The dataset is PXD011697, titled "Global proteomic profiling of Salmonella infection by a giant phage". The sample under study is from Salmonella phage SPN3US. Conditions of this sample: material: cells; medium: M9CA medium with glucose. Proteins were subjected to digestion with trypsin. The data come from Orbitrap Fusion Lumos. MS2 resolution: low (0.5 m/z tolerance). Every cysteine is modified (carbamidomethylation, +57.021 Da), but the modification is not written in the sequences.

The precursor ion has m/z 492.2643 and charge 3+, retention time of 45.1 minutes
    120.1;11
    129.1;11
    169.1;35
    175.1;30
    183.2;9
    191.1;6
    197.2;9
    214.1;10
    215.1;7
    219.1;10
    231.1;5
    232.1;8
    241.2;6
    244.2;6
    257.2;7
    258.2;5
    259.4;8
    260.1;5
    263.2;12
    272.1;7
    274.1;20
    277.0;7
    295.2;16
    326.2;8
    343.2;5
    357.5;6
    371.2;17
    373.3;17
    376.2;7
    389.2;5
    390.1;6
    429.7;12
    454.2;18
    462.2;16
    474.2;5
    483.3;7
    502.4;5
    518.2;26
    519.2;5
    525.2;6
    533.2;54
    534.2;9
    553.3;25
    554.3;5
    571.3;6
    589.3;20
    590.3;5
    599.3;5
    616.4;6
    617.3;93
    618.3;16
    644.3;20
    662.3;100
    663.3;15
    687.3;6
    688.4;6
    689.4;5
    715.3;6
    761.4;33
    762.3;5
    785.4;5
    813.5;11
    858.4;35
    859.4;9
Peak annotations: 175.1 y1; 274.1 y2; 373.3 y3; 533.2 y4; 662.3 y5; 761.4 y6; 858.4 y7; 429.7 y7^2; 371.2 b3; 518.2 b4; 813.5 b7; 644.3 y5-H2O; 599.3 b5-H2O; 214.1 a2; 343.2 a3; 617.3 b5 or y10^2; 519.2 b4 isotope; 534.2 y4 isotope; 663.3 y5 isotope; 762.3 y6 isotope; 859.4 y7 isotope
Interpretation: KLEM[+15.9949]VPVECVVR - 99%
Modified residues: oxidation on M4
Elemental formula: C63H111N17O19S2
Theoretical neutral mass: 1473.7684 Da
Explained intensity: 58%
Bond coverage: 9 of 11
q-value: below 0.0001
Order not shown by the fragments: K1-E3